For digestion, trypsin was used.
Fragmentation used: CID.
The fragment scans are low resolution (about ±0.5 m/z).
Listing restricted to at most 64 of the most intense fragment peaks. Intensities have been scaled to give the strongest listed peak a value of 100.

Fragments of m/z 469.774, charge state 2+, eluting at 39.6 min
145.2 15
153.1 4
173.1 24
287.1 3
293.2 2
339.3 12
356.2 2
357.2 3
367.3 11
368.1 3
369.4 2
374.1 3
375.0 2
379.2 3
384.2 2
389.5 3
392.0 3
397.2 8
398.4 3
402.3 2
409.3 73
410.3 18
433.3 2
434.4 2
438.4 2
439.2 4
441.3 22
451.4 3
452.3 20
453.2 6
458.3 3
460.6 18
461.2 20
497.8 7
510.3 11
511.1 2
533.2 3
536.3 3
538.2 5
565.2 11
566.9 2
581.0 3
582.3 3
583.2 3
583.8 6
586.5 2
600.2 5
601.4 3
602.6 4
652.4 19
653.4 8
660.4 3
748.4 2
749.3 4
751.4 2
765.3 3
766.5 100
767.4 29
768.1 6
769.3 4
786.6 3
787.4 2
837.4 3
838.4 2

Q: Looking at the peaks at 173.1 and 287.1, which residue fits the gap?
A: Here the gap is 114.0, a match for asparagine (N) with its residue mass of 114.0.

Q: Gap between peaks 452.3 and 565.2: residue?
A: The residue matching the gap of 112.9 is leucine or isoleucine (L/I), residue mass 113.1.

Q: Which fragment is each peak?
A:
145.2,a2
153.1,y1
173.1,b2
287.1,b3
339.3,y2
356.2,b4-H2O
357.2,b4-NH3
374.1,b4
452.3,y3
453.2,y3 13C
460.6,precursor-H2O++
565.2,y4
582.3,b6-H2O
600.2,b6
652.4,y5
653.4,y5 13C
748.4,y6-H2O
749.3,y6-NH3
766.5,y6
767.4,y6 13C
837.4,y7
838.4,y7 13C

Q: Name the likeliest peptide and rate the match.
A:
1) TANSLLWK[Label:13C(6)], 99%

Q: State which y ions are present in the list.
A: y1, y2, y3, y4, y5, y6 and y7.